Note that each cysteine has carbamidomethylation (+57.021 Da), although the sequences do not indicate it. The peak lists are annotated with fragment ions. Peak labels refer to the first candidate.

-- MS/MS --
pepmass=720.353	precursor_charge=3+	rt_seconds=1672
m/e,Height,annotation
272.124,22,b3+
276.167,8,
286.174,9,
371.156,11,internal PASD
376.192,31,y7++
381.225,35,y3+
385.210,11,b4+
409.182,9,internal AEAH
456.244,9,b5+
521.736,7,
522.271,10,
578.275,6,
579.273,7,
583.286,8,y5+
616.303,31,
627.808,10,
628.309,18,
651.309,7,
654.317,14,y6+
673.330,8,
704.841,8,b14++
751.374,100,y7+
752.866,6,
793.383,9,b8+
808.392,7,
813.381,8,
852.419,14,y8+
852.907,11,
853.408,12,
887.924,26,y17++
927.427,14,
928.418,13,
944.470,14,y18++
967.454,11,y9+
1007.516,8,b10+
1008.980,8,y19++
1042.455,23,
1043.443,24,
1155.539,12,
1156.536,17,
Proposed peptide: AAELAEAHITGQDTPASDPHK
Certainty: very strong
Modified residues: none
Monoisotopic mass: 2158.0291 Da
Matched intensity: 56%
Bonds covered: 12 of 20
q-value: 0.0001
From protein: Uncharacterized protein (EDS130_LOCUS34954, A0A813QR69)
Location: 14-34

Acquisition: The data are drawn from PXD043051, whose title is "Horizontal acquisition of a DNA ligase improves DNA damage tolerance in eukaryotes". In terms of species, the sample is from Adineta vaga. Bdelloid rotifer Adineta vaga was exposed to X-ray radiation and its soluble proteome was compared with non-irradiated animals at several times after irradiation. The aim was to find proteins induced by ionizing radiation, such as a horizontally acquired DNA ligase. The sample: material: whole animal soluble protein extract. Peptides were produced with trypsin as the protease. These spectra were measured on timsTOF Pro.